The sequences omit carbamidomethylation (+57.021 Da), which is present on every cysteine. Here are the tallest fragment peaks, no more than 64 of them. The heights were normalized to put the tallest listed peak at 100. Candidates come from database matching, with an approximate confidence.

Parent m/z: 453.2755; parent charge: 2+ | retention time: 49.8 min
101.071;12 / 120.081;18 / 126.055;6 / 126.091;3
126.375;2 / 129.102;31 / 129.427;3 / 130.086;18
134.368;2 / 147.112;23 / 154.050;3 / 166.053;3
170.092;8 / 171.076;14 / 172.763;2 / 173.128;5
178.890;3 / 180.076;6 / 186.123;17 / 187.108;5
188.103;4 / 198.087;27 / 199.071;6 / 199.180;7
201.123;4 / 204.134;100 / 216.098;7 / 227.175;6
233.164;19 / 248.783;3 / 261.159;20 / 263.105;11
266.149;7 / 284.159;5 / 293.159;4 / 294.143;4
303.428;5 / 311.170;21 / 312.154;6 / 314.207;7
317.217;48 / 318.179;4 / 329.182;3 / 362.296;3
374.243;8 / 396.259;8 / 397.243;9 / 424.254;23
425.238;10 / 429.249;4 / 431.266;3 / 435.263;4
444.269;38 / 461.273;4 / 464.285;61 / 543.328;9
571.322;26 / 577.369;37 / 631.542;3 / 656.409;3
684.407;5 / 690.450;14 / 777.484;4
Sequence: QSIIFLGK
Conf.: high, 98%
Other possibilities: none close
Modifications: none; Formula: C43H72N10O11; Theoretical neutral mass: 904.5382 Da; Explained intensity: 83%; Backbone bonds with an ion: 7 of 7; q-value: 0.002; Cleavage: one end was not made by the enzyme
Annotation: 101.071 (a1) | 120.081 (immonium F) | 129.102 (y1-H2O) | 130.086 (y1-NH3) | 147.112 (y1) | 173.128 (internal SI-CO) | 186.123 (y2-H2O) | 187.108 (y2-NH3) | 188.103 (a2) | 198.087 (b2-H2O) | 199.071 (b2-NH3) | 199.180 (internal II-CO) | 201.123 (internal SI) | 204.134 (y2) | 216.098 (b2) | 227.175 (internal II) | 233.164 (internal IF-CO) | 261.159 (internal IF) | 311.170 (b3-H2O) | 312.154 (b3-NH3) | 314.207 (internal SII) | 317.217 (y3) | 318.179 (internal FLG) | 329.182 (b3) | 374.243 (internal IIF) | 424.254 (b4-H2O) | 425.238 (b4-NH3) | 431.266 (internal IFLG) | 444.269 (p-H2O++) | 461.273 (internal SIIF) | 464.285 (y4) | 571.322 (b5-H2O) | 577.369 (y5) | 684.407 (b6-H2O) | 690.450 (y6) | 777.484 (y7)

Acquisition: The protease here was trypsin. Which instrument? Q Exactive HF-X.